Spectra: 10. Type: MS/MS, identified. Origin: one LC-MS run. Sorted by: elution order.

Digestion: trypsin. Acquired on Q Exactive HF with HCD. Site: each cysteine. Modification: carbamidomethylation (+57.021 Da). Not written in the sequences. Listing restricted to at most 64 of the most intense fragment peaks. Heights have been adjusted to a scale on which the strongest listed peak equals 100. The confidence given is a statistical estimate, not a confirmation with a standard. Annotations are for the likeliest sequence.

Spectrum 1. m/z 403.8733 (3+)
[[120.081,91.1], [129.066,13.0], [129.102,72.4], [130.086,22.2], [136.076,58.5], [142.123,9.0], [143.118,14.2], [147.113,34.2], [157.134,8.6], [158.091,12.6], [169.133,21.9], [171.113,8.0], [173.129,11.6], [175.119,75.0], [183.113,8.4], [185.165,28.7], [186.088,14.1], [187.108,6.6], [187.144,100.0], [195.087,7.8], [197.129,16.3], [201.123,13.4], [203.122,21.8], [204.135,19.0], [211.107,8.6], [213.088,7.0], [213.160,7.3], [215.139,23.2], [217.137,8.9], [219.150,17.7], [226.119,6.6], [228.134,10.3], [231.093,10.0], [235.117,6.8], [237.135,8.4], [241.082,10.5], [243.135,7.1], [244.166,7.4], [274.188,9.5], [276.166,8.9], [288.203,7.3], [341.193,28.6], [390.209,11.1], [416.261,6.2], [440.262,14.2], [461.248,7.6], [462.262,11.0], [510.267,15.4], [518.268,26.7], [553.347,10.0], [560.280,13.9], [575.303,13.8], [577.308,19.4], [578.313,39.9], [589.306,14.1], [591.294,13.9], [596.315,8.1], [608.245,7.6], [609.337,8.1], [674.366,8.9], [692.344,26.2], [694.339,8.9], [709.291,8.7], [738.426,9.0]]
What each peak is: 175.119 y1 +R | 390.209 y3 +TN | 461.248 y4 +A | 518.268 y5 +G | 589.306 y6 +A | 692.344 b6 | 158.091 y1-NH3 | 228.134 int VAG | 120.081 F immonium
Proposed peptides:
1. MDKFVAGATNR (0.99)
Chemical formula: C51H84N16O16S
Backbone bonds with an ion: 5 of 10
Observed mass: 1208.598 Da
Residues whose order the peaks leave open: M1-V5, T9-N10

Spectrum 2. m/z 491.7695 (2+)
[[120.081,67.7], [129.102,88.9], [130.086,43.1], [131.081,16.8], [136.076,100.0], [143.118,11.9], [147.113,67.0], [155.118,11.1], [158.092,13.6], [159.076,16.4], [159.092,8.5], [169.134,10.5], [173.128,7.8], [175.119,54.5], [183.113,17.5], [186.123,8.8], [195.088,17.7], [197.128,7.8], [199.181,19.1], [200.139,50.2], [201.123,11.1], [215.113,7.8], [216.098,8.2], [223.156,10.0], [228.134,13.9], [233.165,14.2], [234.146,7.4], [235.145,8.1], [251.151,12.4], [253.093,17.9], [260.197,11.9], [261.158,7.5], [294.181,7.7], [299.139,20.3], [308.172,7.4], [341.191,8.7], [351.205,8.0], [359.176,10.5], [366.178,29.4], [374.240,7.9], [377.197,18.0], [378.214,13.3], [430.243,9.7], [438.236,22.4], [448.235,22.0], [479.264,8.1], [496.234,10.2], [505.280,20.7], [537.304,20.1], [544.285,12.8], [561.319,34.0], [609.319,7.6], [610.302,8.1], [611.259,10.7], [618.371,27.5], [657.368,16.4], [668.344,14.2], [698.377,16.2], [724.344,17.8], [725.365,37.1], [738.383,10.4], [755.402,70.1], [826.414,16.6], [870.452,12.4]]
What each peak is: 175.119 y1 +R | 448.235 y3 +CL | 561.319 y4 +I | 698.377 y5 +H | 755.402 y6 +G | 228.134 b2 +NL | 158.092 y1-NH3 | 200.139 a2 | 308.172 int LGH
Proposed peptides:
1. NLGHICLR (0.90)
Chemical formula: C41H71N15O11S
Backbone bonds with an ion: 5 of 7
Observed mass: 981.524 Da
Residues whose order the peaks leave open: N1-L2, C6-L7

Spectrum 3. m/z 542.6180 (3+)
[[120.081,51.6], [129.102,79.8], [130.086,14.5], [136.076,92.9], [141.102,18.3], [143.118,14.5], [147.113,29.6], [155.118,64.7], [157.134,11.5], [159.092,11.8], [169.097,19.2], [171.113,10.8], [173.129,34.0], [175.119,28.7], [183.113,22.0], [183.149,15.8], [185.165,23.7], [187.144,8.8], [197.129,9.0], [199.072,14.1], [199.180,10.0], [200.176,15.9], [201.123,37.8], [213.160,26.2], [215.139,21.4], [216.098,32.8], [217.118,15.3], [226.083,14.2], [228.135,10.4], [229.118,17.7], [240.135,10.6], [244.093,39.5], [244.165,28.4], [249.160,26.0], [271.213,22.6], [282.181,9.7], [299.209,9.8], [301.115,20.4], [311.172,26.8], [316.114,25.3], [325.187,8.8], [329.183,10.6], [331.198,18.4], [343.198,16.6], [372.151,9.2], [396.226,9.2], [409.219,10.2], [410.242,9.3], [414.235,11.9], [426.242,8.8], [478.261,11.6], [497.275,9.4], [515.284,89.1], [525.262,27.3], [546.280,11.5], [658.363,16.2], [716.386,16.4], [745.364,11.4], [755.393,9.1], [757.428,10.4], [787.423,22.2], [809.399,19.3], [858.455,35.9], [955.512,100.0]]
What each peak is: 175.119 y1 +R | 409.219 y3 +FS | 546.280 y4 +H | 716.386 y6 +GL | 787.423 y7 +A | 858.455 y8 +A | 955.512 y9 +P | 478.261 y9^2 | 244.093 b2 +NE | 301.115 b3 +G | 372.151 b4 +A | 226.083 b2-H2O | 216.098 a2 | 228.135 int GAV | 240.135 int PAA | 329.183 int GAVT | 410.242 int PAAGL | 120.081 F immonium
Proposed peptides:
1. NEGAVTVPAAGLHFSR (0.99)
Chemical formula: C71H112N22O22
Backbone bonds with an ion: 10 of 15
Observed mass: 1624.832 Da
Residues whose order the peaks leave open: N1-E2, V5-V7, G11-L12, F14-S15

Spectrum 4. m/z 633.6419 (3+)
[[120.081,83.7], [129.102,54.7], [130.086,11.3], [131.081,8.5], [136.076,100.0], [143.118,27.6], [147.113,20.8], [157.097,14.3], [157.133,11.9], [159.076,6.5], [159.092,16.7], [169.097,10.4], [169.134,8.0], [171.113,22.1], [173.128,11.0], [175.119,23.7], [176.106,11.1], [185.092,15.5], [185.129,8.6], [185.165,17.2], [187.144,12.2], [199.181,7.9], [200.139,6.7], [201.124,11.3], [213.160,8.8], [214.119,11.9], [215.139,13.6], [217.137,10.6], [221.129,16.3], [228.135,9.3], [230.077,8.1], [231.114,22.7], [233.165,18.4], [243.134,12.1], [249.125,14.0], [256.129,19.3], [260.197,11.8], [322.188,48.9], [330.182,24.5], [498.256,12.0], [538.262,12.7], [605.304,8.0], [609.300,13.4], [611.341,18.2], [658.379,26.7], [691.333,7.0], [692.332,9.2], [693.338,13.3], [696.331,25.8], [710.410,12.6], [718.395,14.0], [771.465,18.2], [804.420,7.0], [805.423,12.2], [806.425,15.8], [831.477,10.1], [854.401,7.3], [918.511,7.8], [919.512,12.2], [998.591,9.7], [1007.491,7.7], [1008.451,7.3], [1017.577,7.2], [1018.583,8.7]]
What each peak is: 175.119 y1 +R | 322.188 y2 +F | 538.262 y4 +TD | 609.300 y5 +A | 696.331 y6 +S | 854.401 y8 +GT | 185.092 b2 +SP | 256.129 b3 +A | 498.256 b5 +IE | 611.341 b6 +L | 710.410 b7 +V | 692.332 y13-H2O^2 | 157.097 a2 | 228.135 a3 | 131.081 int GT-CO | 157.133 int AI-CO | 159.076 int GT | 169.097 int PA | 185.129 int AI | 185.165 int LV-CO | 213.160 int LV | 215.139 int IE-CO | 230.077 int GDG | 243.134 int IE | 120.081 F immonium | 136.076 Y immonium
Proposed peptides:
1. SPAIELVYGDGTSATDFR (0.99)
Chemical formula: C83H127N21O30
Backbone bonds with an ion: 11 of 17
Observed mass: 1897.904 Da
Residues whose order the peaks leave open: S1-P2, I4-E5, Y8-D10, G11-T12, T15-D16

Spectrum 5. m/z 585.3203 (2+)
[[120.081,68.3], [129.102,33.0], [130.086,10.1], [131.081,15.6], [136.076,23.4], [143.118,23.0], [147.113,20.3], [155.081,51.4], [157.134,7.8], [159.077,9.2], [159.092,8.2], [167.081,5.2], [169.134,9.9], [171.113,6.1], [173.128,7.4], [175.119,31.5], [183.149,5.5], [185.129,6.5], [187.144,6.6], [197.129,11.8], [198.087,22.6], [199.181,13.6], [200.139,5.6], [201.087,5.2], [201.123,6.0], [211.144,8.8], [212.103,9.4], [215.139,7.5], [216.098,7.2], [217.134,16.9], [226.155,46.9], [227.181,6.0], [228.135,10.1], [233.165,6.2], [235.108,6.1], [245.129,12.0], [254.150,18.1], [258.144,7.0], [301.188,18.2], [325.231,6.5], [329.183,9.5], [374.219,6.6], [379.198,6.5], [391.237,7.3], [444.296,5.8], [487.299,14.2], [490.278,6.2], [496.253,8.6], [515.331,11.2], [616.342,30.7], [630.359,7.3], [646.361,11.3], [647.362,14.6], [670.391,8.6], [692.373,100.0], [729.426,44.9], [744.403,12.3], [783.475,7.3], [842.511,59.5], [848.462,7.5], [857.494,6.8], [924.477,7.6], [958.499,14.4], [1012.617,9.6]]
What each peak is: 175.119 y1 +R | 496.253 y4 +YGT | 692.373 y6 +PV | 848.462 y8 +GV | 379.198 b4 | 197.129 a2 | 136.076 Y immonium
Proposed peptides:
1. (-17.03)-QIPGVPVYGTR (0.98)
Chemical formula: C54H84N14O15
Backbone bonds with an ion: 5 of 10
Observed mass: 1168.626 Da
Residues whose order the peaks leave open: Q1-P3, P6-V7, Y8-T10
Probably co-isolated: ASGILLELAQR (2+, m/z 585.85): 159.077 b2 | 216.098 b3 | 329.183 b4 | 487.299 y4 | 616.342 y5 | 729.426 y6 | 842.511 y7 | 1012.617 y9

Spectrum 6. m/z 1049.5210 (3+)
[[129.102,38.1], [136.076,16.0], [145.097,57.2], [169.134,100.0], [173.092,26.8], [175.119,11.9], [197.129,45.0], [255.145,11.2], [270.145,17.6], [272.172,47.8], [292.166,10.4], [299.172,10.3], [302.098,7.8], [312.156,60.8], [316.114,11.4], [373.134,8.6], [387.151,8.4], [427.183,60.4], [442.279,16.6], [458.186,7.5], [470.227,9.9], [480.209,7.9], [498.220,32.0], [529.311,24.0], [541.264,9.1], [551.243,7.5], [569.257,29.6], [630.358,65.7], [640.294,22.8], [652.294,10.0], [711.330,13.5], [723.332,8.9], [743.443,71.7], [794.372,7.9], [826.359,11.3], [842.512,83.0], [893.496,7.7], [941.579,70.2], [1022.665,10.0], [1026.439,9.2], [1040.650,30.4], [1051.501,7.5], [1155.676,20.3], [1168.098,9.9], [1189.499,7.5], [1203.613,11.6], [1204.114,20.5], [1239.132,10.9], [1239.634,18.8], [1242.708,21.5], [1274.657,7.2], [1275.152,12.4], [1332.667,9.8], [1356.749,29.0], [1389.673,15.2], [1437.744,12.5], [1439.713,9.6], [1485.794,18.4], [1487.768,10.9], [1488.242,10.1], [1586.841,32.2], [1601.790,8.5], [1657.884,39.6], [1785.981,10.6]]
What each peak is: 175.119 y1 +R | 272.172 y2 +P | 442.279 y4 +GI | 529.311 y5 +S | 630.358 y6 +T | 743.443 y7 +I | 842.512 y8 +V | 941.579 y9 +V | 1040.650 y10 +V | 1155.676 y11 +D | 1242.708 y12 +S | 1356.749 y13 +N | 1485.794 y14 +E | 1586.841 y15 +T | 1657.884 y16 +A | 1785.981 y17 +K | 893.496 y17^2 | 1168.098 y22^2 | 1203.613 y23^2 +A | 1239.132 y24^2 +A | 1274.657 y25^2 +A | 1389.673 y27^2 +DD | 173.092 b2 +TA | 270.145 b3 +P | 255.145 y2-NH3 | 652.294 b7-H2O | 723.332 b8-H2O | 794.372 b9-H2O | 145.097 a2 | 169.134 int PV-CO | 197.129 int PV | 292.166 int YK | 302.098 int DDA | 312.156 int PVD | 316.114 int ADE | 373.134 int DDAA | 387.151 int AADE | 427.183 int PVDD | 498.220 int PVDDA | 569.257 int PVDDAA | 136.076 Y immonium | 1204.114 y23^2 13C | 1239.634 y24^2 13C | 1275.152 y25^2 13C
Proposed peptides:
1. TAPVDDAAAADEAYKATENSDVVVITSGIPR (0.99)
Chemical formula: C134H216N36O51
Backbone bonds with an ion: 23 of 30
Observed mass: 3145.541 Da
Residues whose order the peaks leave open: T1-A2, A10-Y14, G28-I29

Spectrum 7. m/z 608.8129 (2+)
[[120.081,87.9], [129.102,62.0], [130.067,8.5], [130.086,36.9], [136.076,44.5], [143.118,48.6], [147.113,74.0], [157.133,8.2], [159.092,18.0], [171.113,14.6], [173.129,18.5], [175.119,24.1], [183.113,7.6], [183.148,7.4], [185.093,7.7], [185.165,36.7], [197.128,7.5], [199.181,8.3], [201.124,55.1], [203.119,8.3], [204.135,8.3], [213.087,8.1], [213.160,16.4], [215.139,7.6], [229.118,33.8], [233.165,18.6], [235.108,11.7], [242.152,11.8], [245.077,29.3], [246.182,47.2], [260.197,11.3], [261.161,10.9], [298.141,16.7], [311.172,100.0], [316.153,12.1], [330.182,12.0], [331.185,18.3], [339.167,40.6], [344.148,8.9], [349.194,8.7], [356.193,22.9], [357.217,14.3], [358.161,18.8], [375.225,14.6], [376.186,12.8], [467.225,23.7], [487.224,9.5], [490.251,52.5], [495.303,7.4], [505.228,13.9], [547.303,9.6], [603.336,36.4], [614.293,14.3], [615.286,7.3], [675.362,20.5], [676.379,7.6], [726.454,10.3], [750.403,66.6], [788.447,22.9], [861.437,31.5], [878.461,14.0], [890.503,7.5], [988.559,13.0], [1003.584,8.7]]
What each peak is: 147.113 y1 +K | 246.182 y2 +V | 375.225 y3 +E | 490.251 y4 +D | 603.336 y5 +I | 750.403 y6 +F | 878.461 y7 +Q | 339.167 b4 | 467.225 b5 +Q | 614.293 b6 +F | 129.102 y1-H2O | 130.086 y1-NH3 | 357.217 y3-H2O | 861.437 y7-NH3 | 311.172 a4 | 344.148 int DEV | 356.193 int GGLQ | 358.161 int IDE | 376.186 int FID | 505.228 int FIDE | 120.081 F immonium
Proposed peptides:
1. (-17.03)-QGGLQFIDEVK (0.99)
Chemical formula: C55H85N13O18
Backbone bonds with an ion: 7 of 10
Observed mass: 1215.611 Da
Residues whose order the peaks leave open: Q1-L4

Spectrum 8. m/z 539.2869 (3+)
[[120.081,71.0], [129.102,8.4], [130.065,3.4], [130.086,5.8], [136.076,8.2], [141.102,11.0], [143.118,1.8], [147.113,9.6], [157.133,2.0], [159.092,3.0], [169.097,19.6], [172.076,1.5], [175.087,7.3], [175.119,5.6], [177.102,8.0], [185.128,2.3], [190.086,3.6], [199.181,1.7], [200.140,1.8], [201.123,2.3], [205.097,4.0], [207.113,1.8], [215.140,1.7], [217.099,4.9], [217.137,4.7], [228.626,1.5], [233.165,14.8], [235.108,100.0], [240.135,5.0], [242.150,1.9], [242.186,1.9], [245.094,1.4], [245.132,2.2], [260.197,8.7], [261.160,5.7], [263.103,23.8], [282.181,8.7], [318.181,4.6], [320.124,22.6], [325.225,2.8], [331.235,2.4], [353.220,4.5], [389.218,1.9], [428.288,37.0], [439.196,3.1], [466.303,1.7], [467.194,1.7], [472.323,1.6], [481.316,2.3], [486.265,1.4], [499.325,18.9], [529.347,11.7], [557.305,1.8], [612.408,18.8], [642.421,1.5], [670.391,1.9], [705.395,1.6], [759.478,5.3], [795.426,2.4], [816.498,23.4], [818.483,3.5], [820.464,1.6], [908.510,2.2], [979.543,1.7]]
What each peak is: 175.119 y1 +R | 472.323 y4 +ALL | 529.347 y5 +G | 245.132 b2 +ML | 217.137 a2
Proposed peptides:
1. MLDSAVAGDNIGALLR (0.90)
Chemical formula: C68H118N20O23S
Backbone bonds with an ion: 4 of 15
Observed mass: 1614.839 Da
Residues whose order the peaks leave open: M1-L2, D3-I11, A13-L15

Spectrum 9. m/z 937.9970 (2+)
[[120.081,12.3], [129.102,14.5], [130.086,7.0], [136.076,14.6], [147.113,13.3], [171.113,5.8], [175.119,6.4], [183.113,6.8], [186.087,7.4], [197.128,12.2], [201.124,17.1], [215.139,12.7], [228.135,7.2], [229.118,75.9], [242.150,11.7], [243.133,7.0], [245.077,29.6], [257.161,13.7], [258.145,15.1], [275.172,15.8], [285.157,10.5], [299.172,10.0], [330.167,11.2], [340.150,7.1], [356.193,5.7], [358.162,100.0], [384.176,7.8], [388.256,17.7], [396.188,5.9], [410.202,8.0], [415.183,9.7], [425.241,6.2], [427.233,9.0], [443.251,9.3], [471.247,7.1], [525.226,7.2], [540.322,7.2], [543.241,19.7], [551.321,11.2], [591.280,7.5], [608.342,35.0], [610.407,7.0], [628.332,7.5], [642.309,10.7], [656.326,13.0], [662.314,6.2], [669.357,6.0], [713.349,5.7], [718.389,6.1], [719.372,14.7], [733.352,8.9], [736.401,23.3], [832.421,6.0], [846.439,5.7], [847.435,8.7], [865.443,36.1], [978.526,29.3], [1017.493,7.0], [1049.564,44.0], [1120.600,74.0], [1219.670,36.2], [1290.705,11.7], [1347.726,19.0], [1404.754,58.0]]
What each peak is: 147.113 y1 +K | 275.172 y2 +Q | 388.256 y3 +I | 551.321 y4 +Y | 608.342 y5 +G | 736.401 y6 +Q | 865.443 y7 +E | 978.526 y8 +I | 1049.564 y9 +A | 1120.600 y10 +A | 1219.670 y11 +V | 1290.705 y12 +A | 1347.726 y13 +G | 1404.754 y14 +G | 229.118 b2 +ID | 358.162 b3 +E | 471.247 b4 +I | 656.326 b7 +GGA | 129.102 y1-H2O | 130.086 y1-NH3 | 257.161 y2-H2O | 258.145 y2-NH3 | 719.372 y6-NH3 | 847.435 y7-H2O | 340.150 b3-H2O | 201.124 a2 | 330.167 a3 | 443.251 a4 | 628.332 a7 | 171.113 int IG | 186.087 int QG | 215.139 int EI-CO | 228.135 int IGG | 242.150 int IQ | 243.133 int EI | 245.077 int DE | 285.157 int GGAV | 299.172 int IGGA | 415.183 int DEIG | 136.076 Y immonium
Proposed peptides:
1. IDEIGGAVAAIEQGYIQK (0.99)
Chemical formula: C83H135N21O28
Backbone bonds with an ion: 16 of 17
Observed mass: 1873.979 Da
Residues whose order the peaks leave open: I1-D2

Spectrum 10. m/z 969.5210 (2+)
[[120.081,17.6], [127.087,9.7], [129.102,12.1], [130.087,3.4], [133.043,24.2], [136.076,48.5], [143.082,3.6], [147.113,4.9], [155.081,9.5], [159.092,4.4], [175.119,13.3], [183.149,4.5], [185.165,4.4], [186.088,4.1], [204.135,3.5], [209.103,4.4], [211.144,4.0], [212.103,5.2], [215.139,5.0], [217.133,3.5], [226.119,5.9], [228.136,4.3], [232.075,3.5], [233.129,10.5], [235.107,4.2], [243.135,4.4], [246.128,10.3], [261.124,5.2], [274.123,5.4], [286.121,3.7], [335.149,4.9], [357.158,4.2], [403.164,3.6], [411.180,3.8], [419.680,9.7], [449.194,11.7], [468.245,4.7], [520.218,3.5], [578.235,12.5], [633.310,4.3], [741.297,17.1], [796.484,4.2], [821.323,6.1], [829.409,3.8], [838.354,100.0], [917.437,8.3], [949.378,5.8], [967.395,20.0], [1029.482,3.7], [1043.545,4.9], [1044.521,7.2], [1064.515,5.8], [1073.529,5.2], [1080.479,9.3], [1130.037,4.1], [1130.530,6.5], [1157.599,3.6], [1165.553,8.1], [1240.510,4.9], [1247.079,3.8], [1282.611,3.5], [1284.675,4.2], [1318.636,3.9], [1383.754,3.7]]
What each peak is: 147.113 y1 +K | 204.135 y2 +G | 468.245 y4 +YT | 829.409 y7 +FDV | 1043.545 y9 +TL | 1284.675 y11 +QI | 1383.754 y12 +V | 143.082 b2 +AA | 129.102 y1-H2O | 130.087 y1-NH3 | 120.081 F immonium | 136.076 Y immonium
Proposed peptides:
1. AAGQNLVQITLFDVYTGK (0.90)
Chemical formula: C88H140N22O27
Backbone bonds with an ion: 8 of 17
Observed mass: 1937.027 Da
Residues whose order the peaks leave open: G3-L6, Q8-I9, T10-L11, F12-V14, Y15-T16